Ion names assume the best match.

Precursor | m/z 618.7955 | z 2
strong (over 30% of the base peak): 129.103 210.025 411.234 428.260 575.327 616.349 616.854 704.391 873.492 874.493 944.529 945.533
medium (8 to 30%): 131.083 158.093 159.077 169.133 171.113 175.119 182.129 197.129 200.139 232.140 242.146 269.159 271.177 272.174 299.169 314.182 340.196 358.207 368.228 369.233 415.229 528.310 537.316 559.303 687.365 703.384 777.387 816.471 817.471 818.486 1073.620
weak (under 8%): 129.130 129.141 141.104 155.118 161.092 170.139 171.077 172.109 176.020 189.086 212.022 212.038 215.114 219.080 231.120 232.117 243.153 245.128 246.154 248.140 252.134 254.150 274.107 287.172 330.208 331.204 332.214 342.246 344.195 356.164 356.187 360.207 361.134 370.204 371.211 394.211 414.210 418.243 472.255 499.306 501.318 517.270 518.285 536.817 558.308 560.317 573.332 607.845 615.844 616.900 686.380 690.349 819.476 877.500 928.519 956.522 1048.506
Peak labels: y1-NH3 at 158.093, a2 at 161.092, b2-H2O at 171.077, y1 at 175.119, b2 at 189.086, y2 at 246.154, b4 at 361.134, y6 at 690.349, y7 at 777.387, y10 at 1048.506
Possible sequences:
- STGDVSMLAEAR 90%
Elemental formula: C49H85N15O20S | Monoisotopic mass: 1235.5816 Da | Error: -4.2 ppm | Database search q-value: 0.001 | Protein: CBM20 domain-containing protein (CHLRE_12g492750v5, A0A2K3D1W5) | Location: 2760-2771

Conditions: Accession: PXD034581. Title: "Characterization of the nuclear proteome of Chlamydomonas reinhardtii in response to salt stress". The sample derives from Chlamydomonas reinhardtii. The sample: strain: CC-503 cw92 mt+; material: cells; extract: nuclear proteins; medium: TAP medium; time: 24 h. Cleaved with trypsin. The mass spectrometer was maXis.